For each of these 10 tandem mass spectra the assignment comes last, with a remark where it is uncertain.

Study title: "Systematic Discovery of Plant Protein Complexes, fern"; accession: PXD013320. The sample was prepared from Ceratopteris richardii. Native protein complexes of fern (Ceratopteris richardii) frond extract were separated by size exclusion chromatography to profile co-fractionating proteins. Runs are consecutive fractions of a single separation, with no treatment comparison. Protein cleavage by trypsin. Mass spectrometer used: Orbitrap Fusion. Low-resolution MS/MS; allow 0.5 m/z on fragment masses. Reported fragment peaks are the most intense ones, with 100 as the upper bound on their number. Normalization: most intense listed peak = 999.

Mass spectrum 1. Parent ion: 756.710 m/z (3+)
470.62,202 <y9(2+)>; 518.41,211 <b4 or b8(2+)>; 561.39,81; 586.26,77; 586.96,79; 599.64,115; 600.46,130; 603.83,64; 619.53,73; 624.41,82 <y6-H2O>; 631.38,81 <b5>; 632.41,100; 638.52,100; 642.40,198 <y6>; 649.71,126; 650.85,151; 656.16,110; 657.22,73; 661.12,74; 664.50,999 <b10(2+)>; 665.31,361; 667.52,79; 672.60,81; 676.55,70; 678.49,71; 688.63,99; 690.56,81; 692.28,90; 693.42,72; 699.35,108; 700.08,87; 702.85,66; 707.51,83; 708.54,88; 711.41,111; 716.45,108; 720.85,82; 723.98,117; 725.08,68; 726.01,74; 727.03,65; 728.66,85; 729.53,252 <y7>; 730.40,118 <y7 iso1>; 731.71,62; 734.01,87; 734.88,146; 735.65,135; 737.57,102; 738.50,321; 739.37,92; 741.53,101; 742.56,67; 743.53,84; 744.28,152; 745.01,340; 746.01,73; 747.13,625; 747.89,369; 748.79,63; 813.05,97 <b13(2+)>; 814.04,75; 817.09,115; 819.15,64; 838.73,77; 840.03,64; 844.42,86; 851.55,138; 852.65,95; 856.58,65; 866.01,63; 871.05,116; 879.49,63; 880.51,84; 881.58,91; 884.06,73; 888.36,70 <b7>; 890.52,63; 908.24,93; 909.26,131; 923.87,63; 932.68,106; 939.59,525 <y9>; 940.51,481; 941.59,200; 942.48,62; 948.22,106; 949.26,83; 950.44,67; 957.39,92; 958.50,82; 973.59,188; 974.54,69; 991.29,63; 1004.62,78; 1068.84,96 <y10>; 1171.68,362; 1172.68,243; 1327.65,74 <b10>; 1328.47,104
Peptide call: HWHGLWAM[+15.9949]YEPLSGPDIIK picked at isotope +2 50%

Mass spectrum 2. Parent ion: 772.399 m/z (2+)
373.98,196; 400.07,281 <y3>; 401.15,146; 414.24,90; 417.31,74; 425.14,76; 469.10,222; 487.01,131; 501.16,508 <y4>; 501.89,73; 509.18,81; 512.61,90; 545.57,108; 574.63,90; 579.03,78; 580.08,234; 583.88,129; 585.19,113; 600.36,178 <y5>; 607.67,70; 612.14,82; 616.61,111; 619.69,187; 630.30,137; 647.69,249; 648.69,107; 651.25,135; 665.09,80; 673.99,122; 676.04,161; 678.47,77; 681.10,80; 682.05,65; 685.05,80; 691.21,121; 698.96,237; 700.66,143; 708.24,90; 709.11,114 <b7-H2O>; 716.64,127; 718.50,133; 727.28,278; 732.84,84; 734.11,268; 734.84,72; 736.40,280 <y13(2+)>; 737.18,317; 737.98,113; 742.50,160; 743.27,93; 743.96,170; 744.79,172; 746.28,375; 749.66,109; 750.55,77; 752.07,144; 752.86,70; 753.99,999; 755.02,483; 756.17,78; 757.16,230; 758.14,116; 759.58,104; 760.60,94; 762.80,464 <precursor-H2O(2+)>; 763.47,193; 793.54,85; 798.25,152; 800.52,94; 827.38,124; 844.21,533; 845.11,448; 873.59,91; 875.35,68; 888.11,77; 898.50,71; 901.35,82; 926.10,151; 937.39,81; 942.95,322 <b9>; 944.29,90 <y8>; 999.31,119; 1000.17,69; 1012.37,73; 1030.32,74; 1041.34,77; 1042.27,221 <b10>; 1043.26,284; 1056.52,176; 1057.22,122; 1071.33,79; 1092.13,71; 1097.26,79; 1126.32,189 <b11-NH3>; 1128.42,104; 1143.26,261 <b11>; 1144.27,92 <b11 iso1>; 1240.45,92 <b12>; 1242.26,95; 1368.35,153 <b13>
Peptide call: ADSSHTKTDVTPKR picked at isotope +1 75%

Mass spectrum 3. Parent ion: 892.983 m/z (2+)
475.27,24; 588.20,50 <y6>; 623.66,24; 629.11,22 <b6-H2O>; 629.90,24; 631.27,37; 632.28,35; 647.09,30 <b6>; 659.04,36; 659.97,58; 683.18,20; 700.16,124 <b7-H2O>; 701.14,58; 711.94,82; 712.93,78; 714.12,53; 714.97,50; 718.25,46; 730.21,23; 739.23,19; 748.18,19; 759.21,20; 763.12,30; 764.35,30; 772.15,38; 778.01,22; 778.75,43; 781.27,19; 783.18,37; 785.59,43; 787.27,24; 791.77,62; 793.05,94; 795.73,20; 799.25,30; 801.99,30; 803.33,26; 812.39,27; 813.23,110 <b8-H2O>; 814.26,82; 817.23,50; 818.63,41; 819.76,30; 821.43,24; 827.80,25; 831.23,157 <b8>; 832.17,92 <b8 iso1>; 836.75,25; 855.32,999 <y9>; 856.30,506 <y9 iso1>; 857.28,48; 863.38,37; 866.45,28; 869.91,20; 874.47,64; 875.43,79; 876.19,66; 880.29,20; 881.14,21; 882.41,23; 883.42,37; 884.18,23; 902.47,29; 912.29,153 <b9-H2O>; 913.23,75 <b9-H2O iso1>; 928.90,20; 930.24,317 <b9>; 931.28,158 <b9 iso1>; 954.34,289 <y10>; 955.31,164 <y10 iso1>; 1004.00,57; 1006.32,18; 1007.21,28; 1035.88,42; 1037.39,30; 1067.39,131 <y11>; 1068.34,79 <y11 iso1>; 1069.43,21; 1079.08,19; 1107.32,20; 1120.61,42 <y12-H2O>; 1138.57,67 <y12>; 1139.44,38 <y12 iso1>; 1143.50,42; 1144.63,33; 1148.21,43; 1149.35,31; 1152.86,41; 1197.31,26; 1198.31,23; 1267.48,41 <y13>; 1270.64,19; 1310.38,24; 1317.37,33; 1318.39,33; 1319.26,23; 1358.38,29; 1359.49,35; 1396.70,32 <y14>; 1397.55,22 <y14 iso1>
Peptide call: SMAVEEALVPAVIVGSGR 99%
PTMs: none | Calculated monoisotopic mass: 1783.9502 Da | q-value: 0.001 | Peptide ends: one end was not made by the enzyme | Order not fixed by the main ion series: S1-V4, P10-V12, I13-R18

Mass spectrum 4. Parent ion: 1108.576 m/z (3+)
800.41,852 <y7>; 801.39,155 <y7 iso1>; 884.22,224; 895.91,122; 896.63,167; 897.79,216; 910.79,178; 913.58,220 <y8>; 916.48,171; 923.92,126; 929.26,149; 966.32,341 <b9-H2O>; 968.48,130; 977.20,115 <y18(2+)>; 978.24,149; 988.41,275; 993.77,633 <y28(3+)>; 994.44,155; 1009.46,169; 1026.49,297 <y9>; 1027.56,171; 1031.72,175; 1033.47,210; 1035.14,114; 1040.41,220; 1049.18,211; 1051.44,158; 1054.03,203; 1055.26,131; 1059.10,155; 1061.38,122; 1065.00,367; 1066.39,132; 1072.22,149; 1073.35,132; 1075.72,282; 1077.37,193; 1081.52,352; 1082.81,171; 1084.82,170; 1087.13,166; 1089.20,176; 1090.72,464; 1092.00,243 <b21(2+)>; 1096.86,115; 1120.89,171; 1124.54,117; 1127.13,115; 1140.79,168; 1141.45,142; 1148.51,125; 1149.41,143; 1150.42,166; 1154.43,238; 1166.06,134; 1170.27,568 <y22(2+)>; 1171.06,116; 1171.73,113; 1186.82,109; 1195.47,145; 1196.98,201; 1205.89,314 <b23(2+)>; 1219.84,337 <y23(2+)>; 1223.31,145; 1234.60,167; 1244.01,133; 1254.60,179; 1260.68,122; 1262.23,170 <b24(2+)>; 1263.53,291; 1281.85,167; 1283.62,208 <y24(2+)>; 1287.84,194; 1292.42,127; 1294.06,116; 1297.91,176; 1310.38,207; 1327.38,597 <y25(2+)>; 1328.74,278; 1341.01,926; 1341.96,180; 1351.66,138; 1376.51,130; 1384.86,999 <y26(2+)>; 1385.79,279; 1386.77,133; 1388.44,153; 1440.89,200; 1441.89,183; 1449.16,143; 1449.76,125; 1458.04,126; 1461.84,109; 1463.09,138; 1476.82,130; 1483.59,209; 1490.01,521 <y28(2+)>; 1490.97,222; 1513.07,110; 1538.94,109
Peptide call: ETNPLDSQVVSVTSVHGGEVFNIIPQDVTIK picked at isotope +1 80%; or ETN[+0.9840]PLDSQVVSVTSVHGGEVFNIIPQDVTIK 15%
The extra dalton could be deamidation or an isotope peak.

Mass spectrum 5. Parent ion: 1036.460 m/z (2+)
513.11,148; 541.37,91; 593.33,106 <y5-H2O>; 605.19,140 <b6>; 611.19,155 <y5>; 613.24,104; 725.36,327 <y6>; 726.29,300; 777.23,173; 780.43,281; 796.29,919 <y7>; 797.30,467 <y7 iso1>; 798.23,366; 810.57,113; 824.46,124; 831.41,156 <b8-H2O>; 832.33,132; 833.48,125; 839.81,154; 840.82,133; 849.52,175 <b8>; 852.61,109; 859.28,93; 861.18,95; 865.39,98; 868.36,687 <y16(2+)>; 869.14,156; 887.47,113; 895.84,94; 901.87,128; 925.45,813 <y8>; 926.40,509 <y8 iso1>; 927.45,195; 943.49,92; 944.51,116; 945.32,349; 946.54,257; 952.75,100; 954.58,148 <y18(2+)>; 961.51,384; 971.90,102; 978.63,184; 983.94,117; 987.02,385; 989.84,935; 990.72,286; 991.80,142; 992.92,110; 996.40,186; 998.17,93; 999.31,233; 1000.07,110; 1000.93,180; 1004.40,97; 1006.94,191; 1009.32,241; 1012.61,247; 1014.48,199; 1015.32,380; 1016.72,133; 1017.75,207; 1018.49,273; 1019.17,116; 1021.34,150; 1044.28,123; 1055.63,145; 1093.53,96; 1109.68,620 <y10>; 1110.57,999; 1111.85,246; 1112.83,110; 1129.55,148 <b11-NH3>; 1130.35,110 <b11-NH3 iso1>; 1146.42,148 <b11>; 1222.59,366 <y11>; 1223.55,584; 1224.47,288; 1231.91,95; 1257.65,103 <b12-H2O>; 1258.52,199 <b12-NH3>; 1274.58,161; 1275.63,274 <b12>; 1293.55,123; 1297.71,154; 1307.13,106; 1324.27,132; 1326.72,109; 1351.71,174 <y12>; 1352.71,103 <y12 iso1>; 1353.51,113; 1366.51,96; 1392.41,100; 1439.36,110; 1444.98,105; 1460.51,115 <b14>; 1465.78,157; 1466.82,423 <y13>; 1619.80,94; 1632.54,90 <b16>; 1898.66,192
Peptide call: YGDGPDN[+0.9840]ELALEANGDYTR picked at isotope +1 55%; or YGDGPDNELALEAN[+0.9840]GDYTR picked at isotope +1 30%

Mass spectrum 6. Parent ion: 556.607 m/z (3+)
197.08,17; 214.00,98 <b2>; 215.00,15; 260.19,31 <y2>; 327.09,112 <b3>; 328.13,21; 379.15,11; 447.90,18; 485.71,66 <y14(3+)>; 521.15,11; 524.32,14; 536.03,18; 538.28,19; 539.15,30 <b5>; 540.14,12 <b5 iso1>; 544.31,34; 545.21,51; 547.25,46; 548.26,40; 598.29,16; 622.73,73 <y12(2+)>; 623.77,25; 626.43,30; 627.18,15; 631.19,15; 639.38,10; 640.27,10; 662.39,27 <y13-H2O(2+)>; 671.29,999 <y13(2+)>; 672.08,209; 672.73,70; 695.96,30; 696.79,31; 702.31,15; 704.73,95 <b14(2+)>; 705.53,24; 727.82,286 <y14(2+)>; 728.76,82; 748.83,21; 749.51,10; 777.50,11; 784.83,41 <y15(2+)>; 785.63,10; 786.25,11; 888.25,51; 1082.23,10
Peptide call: VNLPN[+0.9840]GDMVGHTGDIK 55%

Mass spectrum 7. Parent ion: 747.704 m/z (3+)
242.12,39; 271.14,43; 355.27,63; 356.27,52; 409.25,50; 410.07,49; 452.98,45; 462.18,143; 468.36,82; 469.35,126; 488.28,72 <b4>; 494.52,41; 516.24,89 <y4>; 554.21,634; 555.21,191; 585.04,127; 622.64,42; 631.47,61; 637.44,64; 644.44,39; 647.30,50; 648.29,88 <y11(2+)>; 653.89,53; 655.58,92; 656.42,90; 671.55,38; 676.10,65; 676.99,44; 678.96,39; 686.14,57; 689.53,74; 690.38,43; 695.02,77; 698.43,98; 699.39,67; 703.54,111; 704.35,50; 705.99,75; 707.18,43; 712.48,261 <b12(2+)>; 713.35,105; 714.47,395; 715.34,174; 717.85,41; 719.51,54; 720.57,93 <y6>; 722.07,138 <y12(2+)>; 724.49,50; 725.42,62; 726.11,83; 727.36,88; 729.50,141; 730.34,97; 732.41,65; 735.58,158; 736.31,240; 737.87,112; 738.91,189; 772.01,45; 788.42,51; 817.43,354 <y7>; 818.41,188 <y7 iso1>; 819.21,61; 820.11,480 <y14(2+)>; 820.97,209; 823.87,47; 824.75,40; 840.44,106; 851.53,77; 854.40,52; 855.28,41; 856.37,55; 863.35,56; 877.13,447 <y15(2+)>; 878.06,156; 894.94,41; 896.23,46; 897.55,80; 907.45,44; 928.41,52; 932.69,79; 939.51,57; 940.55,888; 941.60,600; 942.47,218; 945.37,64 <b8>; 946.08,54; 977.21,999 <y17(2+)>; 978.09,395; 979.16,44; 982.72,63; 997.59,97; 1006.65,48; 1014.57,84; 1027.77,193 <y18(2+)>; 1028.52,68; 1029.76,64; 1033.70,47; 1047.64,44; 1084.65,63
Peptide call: WTAENPVM[+15.9949]LDHIPGFPPFR picked at isotope +1 99%
PTMs: oxidation on M8 | Calculated monoisotopic mass: 2239.0884 Da | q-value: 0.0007 | Order not fixed by the main ion series: A3-E4, P6-V7, L9-I12, G14-F15, P16-R19

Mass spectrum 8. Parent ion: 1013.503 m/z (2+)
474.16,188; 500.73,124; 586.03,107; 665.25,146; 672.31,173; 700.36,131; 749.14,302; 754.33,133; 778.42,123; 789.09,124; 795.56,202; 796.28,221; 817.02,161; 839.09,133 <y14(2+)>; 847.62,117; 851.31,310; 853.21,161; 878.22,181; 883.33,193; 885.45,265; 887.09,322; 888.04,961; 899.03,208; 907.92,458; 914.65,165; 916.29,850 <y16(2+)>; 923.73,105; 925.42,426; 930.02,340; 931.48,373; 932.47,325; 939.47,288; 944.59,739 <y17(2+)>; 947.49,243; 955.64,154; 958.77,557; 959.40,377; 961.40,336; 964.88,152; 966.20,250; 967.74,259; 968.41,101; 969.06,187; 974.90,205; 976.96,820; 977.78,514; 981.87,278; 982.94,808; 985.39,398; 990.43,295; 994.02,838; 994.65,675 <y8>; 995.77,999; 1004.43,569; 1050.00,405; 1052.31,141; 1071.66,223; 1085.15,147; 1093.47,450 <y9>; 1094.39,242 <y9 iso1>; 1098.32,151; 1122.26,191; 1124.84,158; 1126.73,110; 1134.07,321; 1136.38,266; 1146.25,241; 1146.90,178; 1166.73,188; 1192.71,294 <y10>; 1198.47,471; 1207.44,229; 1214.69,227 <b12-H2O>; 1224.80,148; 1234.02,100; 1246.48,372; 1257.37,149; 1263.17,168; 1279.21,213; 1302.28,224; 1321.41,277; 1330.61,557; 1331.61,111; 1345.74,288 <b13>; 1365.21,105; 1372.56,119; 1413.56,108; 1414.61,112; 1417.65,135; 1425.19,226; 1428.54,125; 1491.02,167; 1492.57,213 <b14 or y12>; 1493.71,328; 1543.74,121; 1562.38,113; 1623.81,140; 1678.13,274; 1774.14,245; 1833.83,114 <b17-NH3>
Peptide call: HGGPPSYHVVNSLFEQTR picked at isotope +1 99%
PTMs: none | Calculated monoisotopic mass: 2023.9864 Da | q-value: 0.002 | Order not fixed by the main ion series: G3-P4, P5-H8, N11-L13, F14-R18

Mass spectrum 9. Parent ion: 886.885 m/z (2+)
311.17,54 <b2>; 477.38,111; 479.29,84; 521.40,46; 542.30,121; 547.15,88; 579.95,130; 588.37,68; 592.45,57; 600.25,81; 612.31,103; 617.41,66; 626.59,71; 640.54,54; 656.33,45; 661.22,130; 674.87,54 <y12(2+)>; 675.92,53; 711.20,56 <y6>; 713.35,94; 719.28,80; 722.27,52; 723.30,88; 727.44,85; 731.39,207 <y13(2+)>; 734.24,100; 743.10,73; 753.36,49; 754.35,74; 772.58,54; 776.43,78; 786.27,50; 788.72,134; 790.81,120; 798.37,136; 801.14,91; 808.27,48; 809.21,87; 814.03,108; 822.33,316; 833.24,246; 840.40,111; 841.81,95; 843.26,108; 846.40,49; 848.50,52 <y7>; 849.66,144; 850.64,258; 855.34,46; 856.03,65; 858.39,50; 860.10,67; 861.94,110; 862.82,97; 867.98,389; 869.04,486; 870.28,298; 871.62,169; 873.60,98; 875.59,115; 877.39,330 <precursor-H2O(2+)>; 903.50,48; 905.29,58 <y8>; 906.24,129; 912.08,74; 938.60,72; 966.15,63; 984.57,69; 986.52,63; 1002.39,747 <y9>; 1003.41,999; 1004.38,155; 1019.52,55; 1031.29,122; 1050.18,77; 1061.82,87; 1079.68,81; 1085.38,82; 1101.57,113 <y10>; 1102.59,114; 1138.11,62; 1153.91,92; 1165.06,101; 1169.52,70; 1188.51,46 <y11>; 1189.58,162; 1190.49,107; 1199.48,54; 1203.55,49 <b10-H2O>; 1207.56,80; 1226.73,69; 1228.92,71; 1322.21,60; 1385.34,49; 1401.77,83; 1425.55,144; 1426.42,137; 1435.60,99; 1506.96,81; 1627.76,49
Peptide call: YFIC[+57.0215]SVPGHC[+57.0215]SEGMK picked at isotope +1 99%
PTMs: carbamidomethylation on C4 and carbamidomethylation on C10 | Calculated monoisotopic mass: 1770.7528 Da | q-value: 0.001 | Order not fixed by the main ion series: Y1-F2, C10-K15

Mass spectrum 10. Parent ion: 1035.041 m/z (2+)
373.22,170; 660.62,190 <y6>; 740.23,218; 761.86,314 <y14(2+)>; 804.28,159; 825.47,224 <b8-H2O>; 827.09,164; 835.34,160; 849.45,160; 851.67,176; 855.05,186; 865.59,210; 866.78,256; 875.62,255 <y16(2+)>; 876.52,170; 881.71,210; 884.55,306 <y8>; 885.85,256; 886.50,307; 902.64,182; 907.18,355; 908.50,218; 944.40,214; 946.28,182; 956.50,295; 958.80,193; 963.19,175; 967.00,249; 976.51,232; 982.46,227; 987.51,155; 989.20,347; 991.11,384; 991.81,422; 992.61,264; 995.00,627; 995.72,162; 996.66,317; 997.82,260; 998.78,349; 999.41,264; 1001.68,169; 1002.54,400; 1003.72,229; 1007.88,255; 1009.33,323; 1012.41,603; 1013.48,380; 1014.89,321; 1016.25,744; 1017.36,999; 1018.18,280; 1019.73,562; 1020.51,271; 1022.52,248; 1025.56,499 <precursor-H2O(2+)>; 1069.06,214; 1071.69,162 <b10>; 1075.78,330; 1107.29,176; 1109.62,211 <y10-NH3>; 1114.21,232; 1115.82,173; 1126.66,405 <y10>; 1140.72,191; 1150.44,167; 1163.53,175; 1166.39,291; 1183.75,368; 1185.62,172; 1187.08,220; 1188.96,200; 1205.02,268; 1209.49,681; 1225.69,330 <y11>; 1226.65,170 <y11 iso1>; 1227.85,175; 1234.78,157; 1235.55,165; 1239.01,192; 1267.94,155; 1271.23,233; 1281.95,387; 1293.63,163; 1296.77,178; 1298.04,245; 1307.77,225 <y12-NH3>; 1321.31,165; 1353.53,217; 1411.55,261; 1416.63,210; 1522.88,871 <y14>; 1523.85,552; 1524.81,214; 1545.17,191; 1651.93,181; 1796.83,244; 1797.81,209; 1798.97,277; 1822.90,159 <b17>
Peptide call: GNFVQPTVVEISHDAEVVK picked at isotope +1 99%
PTMs: none | Calculated monoisotopic mass: 2067.0637 Da | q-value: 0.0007 | Order not fixed by the main ion series: G1-F3, V4-Q5, P6-V8, S12-H13, D14-V17, V18-K19